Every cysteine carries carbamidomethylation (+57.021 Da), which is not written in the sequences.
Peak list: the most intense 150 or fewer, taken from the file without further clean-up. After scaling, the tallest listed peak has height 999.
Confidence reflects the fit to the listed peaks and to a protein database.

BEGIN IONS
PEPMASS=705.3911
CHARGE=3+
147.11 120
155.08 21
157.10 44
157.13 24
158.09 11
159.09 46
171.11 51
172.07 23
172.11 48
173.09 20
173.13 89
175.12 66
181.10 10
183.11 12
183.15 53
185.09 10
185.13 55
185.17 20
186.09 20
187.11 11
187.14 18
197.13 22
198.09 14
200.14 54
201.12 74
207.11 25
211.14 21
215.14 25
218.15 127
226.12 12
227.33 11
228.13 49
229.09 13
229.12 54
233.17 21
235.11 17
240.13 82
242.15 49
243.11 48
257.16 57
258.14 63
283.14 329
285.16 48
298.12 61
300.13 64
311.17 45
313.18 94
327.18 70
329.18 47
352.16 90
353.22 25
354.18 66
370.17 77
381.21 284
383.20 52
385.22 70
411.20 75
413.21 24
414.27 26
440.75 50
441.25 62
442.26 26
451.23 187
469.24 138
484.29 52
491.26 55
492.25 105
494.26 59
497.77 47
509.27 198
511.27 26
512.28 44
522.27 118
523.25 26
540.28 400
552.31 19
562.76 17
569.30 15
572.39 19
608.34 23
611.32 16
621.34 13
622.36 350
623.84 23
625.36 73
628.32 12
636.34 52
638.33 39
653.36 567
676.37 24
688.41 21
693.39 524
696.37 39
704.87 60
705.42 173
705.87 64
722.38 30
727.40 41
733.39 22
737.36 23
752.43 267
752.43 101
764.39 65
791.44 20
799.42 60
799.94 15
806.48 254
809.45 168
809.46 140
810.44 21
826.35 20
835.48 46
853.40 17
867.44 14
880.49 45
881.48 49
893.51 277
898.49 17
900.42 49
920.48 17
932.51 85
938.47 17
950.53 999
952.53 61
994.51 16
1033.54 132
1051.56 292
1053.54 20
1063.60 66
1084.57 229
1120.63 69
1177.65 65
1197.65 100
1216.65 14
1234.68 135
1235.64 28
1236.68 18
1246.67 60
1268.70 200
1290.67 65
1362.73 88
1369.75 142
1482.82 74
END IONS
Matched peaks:
147.11 y1
155.08 b2
157.10 int(VG)
157.13 int(AI-CO)
171.11 int(VA)
172.07 int(GGG)
185.13 int(AI)
186.09 int(GQ)
187.11 int(SV)
200.14 y2-H2O
201.12 y2-NH3
207.11 int(YA-CO)
218.15 y2
228.13 int(VGA)
235.11 int(YA)
240.13 int(SVA-H2O)
242.15 int(LQ)
243.11 int(GAGG)
258.14 int(SVA)
283.14 b3
285.16 int(VGAG)
329.18 int(GSLA)
352.16 b4-H2O
370.17 b4
381.21 y3
441.25 a5
451.23 b5-H2O
469.24 b5
491.26 y4-H2O
492.25 y4-NH3
509.27 y4
512.28 a6
522.27 b6-H2O
523.25 b6-NH3
540.28 b6
552.31 y11-NH3^2
622.36 y5
625.36 a7
636.34 b7-NH3
653.36 b7
676.37 y6-NH3
693.39 y6
752.43 b8
791.44 b9-H2O
806.48 y7
809.45 b9
880.49 b10
893.51 y8
920.48 b11-NH3
932.51 y9-H2O
950.53 y9
1033.54 b13-H2O
1051.56 b13
1120.63 y11
1177.65 y12
1234.68 y13
1290.67 b16-H2O
1362.73 y15
Best match: PGQSVAIVGAGGGLGSLALQYAK (99%)
Calculated monoisotopic mass: 2113.1532 Da
Share of listed intensity explained: 67%
Bond coverage: 21 of 22
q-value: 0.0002
Taxon: Verticillium dahliae
Measured neutral mass: 2113.151 Da
Residues the ladder does not order: P1-G2

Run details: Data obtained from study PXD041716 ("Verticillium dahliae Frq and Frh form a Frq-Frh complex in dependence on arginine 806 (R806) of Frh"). Sample: Verticillium dahliae JR2. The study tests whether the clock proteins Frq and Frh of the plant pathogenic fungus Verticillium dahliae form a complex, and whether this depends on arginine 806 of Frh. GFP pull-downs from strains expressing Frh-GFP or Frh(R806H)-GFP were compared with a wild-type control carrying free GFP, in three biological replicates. Peptides were produced with trypsin as the protease. Tandem mass spectra were obtained on Q Exactive HF. These are deconvoluted peaks, so an ion of higher charge, the precursor included, can appear at its 1+ m/z.